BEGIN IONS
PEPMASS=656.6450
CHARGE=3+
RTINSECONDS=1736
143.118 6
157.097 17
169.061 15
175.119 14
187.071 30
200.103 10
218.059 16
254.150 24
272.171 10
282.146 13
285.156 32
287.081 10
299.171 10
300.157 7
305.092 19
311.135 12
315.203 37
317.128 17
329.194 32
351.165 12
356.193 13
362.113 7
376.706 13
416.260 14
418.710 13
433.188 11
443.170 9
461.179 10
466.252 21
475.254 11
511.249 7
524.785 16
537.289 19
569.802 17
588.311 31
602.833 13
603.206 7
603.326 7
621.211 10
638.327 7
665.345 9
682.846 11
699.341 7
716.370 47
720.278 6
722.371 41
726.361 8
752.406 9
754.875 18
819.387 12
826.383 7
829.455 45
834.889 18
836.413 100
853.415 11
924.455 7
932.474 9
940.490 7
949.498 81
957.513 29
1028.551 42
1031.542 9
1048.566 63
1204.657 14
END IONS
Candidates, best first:
1) EGIC(+57.02)GSC(+57.02)GVVINGQAHGPR: 0.99
Modifications: carbamidomethylation on C4 and carbamidomethylation on C7
Elemental formula: C79H130N28O27S2
Mass error: +1.5 ppm
Matched intensity: 57%
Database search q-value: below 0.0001
Protein match: Succinate dehydrogenase iron-sulfur protein (sdhB, Q0RE26)
Protein positions: 60-78
Neutral mass: 1966.913 Da
What each peak is:
169.06	b2-H2O+
175.12	y1+
187.07	b2+
200.10	internal-QA
218.06	internal-C(+57.02)G
272.17	y2+
282.15	b3-H2O+
287.08	internal-C(+57.02)GS-H2O
300.16	b3+
305.09	internal-C(+57.02)GS
317.13	internal-C(+57.02)GV
329.19	y3+
362.11	internal-GSC(+57.02)G
418.71	y8++
466.25	y4+
475.25	y9++
524.79	y10++
537.29	y5+
602.83	y12++
665.35	y6+
682.85	y13++
722.37	y7+
726.36	y14++
754.88	y15++
819.39	y8-NH3+
826.38	y16-NH3++
834.89	y16++
836.41	y8+
932.47	y9-NH3+
949.50	y9+
1031.54	y10-NH3+
1048.57	y10+
1204.66	y12+
Likely interfering peptide: GVQAQIQGDQLR, charge 2, m/z 656.85; its peaks: b2+ 157.10, b3+ 285.16, b4+ 356.19, y3+ 416.26, y5+ 588.31, y6+ 716.37, y7+ 829.46, y8+ 957.51, y9+ 1028.55

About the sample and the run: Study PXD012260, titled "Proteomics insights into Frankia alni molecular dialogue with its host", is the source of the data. The sample was obtained from Frankia alni ACN14a. Sample conditions: strain: ACN14a. Peptides were generated by digestion with trypsin. MS/MS acquired on Q Exactive.